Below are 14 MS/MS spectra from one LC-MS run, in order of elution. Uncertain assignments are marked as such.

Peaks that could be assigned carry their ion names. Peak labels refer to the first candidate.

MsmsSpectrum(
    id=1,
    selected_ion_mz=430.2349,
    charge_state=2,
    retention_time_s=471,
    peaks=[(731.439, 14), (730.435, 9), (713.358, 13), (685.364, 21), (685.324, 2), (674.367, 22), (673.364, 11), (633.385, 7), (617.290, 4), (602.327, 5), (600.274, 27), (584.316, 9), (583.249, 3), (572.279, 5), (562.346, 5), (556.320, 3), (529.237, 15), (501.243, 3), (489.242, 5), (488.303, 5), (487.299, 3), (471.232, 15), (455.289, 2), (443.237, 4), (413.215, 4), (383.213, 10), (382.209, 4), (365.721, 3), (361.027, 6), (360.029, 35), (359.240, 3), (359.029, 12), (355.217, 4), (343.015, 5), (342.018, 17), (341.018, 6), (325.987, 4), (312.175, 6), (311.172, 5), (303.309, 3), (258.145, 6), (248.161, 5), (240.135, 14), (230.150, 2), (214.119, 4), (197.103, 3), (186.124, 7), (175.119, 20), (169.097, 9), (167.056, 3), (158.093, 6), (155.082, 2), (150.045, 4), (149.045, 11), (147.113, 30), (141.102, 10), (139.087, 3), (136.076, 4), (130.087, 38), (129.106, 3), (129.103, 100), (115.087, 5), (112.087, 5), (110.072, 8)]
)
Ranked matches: unknown

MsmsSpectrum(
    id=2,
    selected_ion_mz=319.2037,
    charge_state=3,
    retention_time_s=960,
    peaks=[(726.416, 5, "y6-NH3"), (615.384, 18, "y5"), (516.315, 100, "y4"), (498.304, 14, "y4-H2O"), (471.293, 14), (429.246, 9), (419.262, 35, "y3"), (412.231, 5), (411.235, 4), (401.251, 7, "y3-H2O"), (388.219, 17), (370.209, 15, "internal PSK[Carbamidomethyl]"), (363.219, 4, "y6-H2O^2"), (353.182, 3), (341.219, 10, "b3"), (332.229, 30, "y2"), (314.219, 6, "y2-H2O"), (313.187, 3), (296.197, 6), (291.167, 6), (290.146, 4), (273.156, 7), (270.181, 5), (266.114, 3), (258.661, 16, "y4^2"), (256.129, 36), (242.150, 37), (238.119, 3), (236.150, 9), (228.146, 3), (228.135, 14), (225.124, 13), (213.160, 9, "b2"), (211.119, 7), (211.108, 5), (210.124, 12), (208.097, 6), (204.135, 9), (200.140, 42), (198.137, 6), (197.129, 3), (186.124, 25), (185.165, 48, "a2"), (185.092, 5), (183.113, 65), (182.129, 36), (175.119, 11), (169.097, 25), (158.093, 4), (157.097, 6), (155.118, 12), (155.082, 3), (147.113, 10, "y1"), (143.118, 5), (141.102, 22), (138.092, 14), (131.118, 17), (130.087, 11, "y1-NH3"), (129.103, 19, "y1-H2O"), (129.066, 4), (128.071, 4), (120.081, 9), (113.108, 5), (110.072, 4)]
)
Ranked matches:
* VIQVPSK[Carbamidomethyl]K (75%)

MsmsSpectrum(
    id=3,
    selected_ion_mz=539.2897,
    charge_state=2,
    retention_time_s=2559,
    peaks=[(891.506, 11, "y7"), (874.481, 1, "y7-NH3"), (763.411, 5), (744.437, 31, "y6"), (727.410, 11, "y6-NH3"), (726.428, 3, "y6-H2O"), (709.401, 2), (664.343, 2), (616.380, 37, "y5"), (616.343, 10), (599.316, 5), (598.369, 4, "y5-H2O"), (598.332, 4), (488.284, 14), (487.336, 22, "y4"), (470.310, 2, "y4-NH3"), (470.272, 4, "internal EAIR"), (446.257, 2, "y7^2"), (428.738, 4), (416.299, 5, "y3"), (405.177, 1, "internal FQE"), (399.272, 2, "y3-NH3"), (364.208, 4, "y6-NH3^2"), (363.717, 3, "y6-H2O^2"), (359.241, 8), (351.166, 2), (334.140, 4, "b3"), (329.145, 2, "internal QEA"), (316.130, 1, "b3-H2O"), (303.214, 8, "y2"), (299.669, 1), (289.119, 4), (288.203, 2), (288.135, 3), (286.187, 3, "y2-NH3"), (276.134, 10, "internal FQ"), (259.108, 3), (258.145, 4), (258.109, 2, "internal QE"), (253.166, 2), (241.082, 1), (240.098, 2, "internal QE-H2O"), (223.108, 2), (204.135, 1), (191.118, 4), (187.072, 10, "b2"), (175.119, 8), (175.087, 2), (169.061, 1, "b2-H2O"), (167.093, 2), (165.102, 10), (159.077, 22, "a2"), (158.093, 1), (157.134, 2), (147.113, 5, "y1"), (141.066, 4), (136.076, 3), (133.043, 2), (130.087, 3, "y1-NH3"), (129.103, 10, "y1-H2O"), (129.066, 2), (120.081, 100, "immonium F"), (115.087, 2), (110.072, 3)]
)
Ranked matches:
* DAFQEAIRK (99%)
Formula: C47H76N14O15; Error: +3.1 ppm; Share of listed intensity explained: 73%; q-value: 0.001; Source protein: Pulmonary surfactant-associated protein B (Sftpb, P50405); Termini: one end was not made by the enzyme

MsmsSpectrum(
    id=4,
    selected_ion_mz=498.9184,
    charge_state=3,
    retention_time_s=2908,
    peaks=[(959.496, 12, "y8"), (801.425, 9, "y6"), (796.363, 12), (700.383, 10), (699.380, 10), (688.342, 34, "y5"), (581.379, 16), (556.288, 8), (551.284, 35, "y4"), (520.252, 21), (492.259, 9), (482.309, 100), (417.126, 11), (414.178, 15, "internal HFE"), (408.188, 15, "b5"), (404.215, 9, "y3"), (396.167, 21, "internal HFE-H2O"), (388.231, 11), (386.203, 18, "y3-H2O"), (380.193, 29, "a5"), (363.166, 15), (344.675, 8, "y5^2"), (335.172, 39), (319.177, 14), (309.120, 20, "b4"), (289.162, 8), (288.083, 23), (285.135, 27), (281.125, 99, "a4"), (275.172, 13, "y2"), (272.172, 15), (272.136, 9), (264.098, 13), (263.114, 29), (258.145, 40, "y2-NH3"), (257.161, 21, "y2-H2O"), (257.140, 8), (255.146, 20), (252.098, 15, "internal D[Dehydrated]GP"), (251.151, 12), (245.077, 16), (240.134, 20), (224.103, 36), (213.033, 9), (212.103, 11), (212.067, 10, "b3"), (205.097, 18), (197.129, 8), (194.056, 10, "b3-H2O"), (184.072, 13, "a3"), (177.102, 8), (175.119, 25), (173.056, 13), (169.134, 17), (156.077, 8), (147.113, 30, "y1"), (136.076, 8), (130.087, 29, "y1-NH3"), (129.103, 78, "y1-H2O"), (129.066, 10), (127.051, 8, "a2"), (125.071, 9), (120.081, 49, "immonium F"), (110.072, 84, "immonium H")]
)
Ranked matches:
* GD[Dehydrated]GPVQGTIHFEQK (70%)

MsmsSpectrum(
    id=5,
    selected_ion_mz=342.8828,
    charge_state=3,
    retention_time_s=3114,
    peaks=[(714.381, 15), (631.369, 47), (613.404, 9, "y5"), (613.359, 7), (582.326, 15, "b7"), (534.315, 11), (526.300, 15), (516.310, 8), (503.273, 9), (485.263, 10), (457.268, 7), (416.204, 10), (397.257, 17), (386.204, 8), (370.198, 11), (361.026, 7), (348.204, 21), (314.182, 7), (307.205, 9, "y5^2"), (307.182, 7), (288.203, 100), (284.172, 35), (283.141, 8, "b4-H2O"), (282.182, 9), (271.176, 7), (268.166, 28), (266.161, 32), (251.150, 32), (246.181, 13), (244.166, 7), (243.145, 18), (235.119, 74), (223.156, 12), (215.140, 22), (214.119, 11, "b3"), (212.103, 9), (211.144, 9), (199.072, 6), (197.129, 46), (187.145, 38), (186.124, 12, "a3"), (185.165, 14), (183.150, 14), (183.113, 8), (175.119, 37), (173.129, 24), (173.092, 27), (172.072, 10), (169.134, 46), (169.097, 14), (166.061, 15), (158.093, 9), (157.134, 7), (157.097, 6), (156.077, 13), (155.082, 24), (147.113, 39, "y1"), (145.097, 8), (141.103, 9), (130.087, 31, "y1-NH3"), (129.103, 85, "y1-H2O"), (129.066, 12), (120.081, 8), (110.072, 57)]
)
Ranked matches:
* GGVSLPALK[Carbamidomethyl]K (35%)

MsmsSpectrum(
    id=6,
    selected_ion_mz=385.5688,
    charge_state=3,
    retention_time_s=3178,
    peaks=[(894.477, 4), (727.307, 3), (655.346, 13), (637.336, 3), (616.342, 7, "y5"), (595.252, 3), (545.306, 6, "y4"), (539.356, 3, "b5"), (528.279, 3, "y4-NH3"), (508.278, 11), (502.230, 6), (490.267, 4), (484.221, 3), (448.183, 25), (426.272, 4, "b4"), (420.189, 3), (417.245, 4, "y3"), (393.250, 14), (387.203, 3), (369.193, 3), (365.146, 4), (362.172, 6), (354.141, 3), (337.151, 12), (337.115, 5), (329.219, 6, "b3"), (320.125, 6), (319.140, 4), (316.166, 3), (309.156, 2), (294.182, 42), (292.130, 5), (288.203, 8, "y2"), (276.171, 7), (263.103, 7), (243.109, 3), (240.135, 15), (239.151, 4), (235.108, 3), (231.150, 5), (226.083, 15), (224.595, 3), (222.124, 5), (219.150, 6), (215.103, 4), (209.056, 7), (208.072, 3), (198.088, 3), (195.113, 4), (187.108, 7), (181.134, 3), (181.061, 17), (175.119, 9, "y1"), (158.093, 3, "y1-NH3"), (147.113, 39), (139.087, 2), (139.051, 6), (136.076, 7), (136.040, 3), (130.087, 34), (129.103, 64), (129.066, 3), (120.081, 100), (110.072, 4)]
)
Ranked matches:
* KLSPLAQELR (90%)
Formula: C51H91N15O15; Error: +2.3 ppm; Share of listed intensity explained: 8%; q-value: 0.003; Source protein: Apolipoprotein A-I (APOA1, P15497); Termini: one end was not made by the enzyme

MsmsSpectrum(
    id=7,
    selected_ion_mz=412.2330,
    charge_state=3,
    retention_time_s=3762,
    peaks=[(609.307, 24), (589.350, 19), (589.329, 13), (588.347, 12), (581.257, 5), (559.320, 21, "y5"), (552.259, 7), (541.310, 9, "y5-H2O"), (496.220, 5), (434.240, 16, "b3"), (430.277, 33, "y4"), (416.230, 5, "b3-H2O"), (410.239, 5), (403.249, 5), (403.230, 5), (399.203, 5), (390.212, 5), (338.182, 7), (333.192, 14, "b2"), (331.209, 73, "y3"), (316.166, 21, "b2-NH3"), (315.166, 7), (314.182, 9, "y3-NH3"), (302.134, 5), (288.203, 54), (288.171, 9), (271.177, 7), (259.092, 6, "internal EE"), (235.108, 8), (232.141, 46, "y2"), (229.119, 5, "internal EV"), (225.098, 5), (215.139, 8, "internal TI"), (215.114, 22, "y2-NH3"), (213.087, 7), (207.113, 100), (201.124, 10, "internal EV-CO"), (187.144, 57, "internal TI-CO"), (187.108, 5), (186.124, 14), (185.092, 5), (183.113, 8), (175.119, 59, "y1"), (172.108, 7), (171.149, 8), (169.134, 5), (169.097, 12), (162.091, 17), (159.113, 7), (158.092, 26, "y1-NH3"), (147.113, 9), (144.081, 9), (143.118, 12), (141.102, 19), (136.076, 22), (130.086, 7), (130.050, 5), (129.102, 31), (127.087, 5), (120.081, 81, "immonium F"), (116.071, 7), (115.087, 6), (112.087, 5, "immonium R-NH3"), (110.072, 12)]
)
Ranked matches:
* [Carbamidomethyl]-FKTIEEVVGR (45%)
* FK[Carbamidomethyl]TIEEVVGR (30%)

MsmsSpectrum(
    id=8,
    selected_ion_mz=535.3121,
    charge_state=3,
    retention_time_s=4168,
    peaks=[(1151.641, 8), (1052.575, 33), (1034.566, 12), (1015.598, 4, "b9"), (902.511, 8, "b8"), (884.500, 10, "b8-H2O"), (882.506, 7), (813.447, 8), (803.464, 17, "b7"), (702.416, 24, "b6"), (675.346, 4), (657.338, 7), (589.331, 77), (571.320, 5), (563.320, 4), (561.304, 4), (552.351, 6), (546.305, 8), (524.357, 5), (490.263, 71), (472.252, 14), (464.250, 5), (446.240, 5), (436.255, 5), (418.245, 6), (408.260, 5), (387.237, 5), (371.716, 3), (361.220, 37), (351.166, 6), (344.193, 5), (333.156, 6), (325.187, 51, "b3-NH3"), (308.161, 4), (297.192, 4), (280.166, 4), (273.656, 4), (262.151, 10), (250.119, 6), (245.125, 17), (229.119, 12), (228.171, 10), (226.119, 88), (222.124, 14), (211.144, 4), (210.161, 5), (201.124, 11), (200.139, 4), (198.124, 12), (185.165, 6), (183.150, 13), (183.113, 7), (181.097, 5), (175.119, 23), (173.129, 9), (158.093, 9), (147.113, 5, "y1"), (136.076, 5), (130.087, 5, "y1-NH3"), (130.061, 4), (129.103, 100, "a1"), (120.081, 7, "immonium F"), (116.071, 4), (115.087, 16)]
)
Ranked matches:
* [Carbamyl]-IGKRFGTVLEALEK (15%)
* IGK[Carbamyl]RFGTVLEALEK (10%)

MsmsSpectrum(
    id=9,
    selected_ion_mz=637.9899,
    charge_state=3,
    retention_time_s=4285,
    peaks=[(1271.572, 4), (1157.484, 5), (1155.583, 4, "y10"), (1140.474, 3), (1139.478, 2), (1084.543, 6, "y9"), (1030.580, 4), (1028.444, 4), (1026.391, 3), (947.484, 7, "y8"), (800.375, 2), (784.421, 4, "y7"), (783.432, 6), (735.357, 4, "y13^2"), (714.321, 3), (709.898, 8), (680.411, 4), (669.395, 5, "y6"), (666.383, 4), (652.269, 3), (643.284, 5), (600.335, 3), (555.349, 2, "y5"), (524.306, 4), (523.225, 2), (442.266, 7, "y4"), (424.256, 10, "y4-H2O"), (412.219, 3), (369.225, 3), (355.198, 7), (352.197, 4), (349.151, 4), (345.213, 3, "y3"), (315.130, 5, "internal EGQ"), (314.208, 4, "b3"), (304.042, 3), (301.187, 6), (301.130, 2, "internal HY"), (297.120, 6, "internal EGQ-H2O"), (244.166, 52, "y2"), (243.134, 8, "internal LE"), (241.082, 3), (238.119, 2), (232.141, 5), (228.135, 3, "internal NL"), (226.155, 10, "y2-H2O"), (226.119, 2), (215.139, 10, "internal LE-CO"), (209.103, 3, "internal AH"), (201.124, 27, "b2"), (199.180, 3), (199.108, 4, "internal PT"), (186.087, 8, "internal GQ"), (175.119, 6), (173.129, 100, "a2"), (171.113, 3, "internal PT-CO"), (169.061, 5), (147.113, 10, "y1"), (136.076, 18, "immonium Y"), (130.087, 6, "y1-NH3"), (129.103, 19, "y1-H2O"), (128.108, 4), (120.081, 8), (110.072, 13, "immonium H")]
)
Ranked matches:
* SLLEGQEAHYN[Deamidated]NLPTPK (95%)
Formula: C84H130N22O29; Error: +5.5 ppm; Share of listed intensity explained: 72%; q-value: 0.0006; Source protein: Keratin, type I cytoskeletal 19 (Krt19, P19001)

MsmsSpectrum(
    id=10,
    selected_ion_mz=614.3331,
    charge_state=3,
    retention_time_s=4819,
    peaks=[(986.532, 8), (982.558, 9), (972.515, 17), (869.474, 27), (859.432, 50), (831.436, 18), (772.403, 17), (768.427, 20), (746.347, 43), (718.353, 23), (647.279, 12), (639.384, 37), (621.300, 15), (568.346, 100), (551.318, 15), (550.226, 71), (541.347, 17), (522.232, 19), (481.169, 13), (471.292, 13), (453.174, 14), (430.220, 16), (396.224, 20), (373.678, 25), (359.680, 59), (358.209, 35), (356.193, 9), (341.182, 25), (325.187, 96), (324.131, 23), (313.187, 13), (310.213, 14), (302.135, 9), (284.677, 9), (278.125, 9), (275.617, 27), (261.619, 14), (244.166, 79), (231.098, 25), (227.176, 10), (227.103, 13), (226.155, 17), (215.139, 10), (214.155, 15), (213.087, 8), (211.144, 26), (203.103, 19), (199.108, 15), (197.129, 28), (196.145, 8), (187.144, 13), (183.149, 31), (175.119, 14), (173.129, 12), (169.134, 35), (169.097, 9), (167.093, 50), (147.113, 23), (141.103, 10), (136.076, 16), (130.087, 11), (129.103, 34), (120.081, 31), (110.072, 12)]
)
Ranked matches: unassigned

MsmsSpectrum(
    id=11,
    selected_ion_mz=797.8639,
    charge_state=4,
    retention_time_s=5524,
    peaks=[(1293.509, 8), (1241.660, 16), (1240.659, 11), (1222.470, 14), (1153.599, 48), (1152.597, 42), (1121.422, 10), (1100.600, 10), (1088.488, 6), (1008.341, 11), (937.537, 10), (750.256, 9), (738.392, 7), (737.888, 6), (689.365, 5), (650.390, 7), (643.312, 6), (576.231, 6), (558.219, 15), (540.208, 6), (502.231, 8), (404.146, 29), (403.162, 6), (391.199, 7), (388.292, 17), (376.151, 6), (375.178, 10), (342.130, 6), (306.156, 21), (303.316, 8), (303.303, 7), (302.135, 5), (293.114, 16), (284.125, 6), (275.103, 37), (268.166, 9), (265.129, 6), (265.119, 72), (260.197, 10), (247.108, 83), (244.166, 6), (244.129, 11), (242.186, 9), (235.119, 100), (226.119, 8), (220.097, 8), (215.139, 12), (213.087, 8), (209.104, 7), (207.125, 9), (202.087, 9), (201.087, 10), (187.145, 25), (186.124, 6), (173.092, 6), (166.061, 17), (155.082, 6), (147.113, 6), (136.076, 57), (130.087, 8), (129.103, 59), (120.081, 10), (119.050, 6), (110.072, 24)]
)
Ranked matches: no reliable match

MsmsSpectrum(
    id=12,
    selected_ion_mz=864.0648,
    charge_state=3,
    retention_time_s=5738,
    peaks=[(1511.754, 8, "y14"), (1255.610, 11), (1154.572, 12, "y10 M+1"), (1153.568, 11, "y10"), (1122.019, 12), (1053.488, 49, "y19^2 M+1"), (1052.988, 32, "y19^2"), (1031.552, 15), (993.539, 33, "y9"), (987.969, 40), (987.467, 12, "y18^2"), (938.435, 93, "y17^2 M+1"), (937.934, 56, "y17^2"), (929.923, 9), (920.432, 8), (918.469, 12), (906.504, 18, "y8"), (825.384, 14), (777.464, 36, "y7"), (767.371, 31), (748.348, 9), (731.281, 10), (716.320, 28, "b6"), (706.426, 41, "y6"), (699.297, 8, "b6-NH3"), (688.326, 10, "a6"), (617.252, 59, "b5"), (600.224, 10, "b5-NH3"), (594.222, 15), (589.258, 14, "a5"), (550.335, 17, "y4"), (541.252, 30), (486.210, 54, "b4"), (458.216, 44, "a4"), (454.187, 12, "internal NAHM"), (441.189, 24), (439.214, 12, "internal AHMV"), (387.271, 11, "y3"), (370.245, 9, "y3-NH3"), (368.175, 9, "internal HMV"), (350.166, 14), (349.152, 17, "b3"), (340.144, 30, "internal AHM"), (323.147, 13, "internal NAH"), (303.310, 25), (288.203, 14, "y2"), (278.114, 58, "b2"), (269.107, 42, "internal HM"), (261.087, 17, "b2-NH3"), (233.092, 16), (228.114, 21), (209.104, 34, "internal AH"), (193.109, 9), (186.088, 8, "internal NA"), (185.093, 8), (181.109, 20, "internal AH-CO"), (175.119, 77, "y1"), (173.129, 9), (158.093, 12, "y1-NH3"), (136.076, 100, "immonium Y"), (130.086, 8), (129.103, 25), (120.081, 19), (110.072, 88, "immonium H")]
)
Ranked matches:
* YNAHMVPEDGSLTC[Carbamidomethyl]SEAGVYVLR + a sodium ion in place of a proton (+21.982 Da) (site open) (90%)
Source protein: SEC14-like 3 (S. cerevisiae) (Sec14l3, Q5SQ27)

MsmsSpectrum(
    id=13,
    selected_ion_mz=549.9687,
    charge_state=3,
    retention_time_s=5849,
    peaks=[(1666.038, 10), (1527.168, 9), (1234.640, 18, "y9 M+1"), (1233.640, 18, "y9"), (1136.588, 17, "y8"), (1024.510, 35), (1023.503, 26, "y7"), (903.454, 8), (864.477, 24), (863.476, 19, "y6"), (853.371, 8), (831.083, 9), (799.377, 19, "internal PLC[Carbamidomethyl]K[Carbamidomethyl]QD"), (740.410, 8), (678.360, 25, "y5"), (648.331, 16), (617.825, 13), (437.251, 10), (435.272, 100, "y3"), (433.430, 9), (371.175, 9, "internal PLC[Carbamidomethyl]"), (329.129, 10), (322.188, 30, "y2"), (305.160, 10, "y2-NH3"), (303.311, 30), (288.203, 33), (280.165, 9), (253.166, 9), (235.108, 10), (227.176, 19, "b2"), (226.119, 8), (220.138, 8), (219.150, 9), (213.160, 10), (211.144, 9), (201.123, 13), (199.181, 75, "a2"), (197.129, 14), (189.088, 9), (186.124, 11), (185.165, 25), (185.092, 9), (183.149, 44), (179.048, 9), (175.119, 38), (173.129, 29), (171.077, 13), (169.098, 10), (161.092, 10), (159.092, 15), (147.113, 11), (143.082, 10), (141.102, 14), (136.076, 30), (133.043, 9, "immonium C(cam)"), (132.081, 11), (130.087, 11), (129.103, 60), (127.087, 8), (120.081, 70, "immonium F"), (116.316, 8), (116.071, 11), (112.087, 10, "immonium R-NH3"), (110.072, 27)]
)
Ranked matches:
* ILTSPLC[Carbamidomethyl]K[Carbamidomethyl]QDLRF (75%)

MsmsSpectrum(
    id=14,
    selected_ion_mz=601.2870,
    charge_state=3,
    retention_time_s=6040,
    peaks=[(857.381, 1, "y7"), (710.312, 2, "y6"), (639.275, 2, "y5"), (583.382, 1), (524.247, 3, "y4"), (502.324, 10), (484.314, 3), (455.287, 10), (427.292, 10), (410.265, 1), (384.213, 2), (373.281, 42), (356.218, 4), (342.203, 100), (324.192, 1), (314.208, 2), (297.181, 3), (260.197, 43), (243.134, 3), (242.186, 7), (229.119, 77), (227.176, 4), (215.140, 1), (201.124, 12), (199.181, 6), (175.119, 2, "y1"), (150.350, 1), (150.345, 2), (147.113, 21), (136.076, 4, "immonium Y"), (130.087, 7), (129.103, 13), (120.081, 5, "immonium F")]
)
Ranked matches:
* APVQTGEVYFADSFDR (40%)

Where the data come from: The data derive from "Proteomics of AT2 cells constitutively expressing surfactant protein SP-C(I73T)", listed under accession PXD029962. Organism: Mus musculus. Digest: trypsin. Which instrument and fragmentation? Q Exactive HF and HCD.